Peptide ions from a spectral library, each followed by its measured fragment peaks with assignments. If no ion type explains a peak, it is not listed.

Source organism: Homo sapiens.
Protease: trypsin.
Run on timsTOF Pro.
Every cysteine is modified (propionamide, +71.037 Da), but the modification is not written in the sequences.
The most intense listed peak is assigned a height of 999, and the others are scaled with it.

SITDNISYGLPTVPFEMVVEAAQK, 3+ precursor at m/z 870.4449
374.170	66	internal PFE
417.199	36	b4
417.244	35	y4
421.205	32	internal ISYG
505.212	41	internal PFEM
513.224	43	b5-H2O
531.238	47	b5
546.295	66	y5
626.319	114	b6-H2O
644.325	164	b6
645.359	155	y6
703.351	43	internal PFEMVV
713.349	34	b7-H2O
714.342	29	b7-NH3
744.420	140	y7
875.460	41	y8
876.406	30	b8-H2O
1004.504	94	y9
1046.520	141	b10-H2O
1064.520	268	b10
1151.583	58	y10
1244.618	74	b12-H2O
1248.627	999	y11
1343.683	127	b13-H2O
1361.693	74	b13
1527.791	50	y14-H2O
1545.797	303	y14
Estimated probability: 0.99

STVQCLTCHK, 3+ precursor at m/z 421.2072
423.706	141	y6²⁺
458.214	524	y3
537.270	100	y8²⁺
559.265	645	y4
572.249	128	b5-H2O
654.341	114	y5-H2O
672.349	999	y5
846.396	514	y6
956.438	462	y7-H2O
974.448	313	y7
Estimated probability: 0.99

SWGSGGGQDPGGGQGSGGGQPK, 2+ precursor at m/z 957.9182
372.225	11	y3
543.290	12	y6
630.325	19	y7
687.336	39	y8
699.281	15	b8-H2O
717.295	22	b8
720.828	25	y17²⁺
749.349	15	y18²⁺
812.852	14	y20-NH3²⁺
814.305	21	b9-H2O
832.319	170	b9
872.424	19	y10
929.375	14	b10
986.455	12	y12
1083.520	204	y13
1198.554	15	y14
1641.719	155	y20
1914.832	999	p
Estimated probability: 0.99